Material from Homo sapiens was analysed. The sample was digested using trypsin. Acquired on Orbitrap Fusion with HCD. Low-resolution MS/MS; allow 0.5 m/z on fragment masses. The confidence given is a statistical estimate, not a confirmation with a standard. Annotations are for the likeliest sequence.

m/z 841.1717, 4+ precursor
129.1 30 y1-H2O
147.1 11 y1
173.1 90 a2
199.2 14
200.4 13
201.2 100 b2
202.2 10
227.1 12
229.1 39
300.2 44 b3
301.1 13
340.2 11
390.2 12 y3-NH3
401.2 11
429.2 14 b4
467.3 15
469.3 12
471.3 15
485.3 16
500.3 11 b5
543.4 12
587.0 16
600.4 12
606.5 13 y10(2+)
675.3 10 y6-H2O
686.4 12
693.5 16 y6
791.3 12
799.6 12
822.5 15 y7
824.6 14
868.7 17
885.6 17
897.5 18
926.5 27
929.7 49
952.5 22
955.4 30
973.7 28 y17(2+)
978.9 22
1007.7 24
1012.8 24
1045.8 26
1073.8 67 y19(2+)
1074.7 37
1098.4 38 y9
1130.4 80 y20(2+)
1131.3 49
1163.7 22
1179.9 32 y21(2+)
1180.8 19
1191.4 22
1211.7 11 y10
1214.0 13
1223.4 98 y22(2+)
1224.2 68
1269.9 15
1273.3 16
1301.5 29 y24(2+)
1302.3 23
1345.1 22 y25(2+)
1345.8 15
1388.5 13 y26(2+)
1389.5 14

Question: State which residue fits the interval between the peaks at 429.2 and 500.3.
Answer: The interval measures 71.1 and matches alanine (A), residue mass 71.0.

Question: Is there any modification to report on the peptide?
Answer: Affirmative: oxidation on M24.

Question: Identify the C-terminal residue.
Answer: K = lysine.

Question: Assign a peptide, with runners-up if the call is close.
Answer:
1. SLVEASSSGVSVLSLCEKGDAMIM[+15.9949]EETGKIFK, probability 98%

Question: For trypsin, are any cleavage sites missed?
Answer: 2: after K18 and K29.